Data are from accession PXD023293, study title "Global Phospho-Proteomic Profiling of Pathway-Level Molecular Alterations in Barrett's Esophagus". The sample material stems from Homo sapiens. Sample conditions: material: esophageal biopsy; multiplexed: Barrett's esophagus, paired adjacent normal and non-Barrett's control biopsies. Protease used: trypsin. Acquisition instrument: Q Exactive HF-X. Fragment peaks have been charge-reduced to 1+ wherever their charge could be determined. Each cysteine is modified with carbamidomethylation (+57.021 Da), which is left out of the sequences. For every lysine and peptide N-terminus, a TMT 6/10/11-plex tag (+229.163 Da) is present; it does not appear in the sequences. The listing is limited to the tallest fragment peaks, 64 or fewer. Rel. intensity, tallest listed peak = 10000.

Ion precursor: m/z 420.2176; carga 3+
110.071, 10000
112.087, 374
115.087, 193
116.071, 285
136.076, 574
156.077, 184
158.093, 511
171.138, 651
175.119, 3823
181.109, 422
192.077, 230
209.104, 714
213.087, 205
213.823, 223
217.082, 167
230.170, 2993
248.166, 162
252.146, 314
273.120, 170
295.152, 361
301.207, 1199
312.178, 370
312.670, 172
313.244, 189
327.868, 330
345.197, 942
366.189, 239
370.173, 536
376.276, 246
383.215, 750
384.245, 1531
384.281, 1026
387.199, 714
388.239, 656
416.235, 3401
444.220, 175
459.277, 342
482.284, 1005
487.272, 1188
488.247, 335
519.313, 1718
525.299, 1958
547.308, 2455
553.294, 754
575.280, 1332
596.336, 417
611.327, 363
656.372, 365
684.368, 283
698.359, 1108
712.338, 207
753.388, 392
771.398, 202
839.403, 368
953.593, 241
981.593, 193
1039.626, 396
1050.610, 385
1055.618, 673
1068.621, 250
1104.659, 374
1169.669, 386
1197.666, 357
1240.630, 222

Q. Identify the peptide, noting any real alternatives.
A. PGYHSTPDR - very high, 99%

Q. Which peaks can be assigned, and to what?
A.
110.071,imm(H)
175.119,y1
230.170,cleaved tag
547.308,b3
519.313,a3
384.245,b2
575.280,y5
387.199,y3
136.076,imm(Y)
370.173,y3-NH3
158.093,y1-NH3
753.388,b5-H2O
112.087,imm(R-NH3)
656.372,a4
488.247,y4
684.368,b4
712.338,y6
213.087,int. PD
771.398,b5
273.120,y2-NH3

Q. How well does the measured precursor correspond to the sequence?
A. Calc. m/z 420.2174, error +0.4 ppm.

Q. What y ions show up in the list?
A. y1, y3, y4, y5 and y6.

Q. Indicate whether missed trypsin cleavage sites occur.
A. There are none.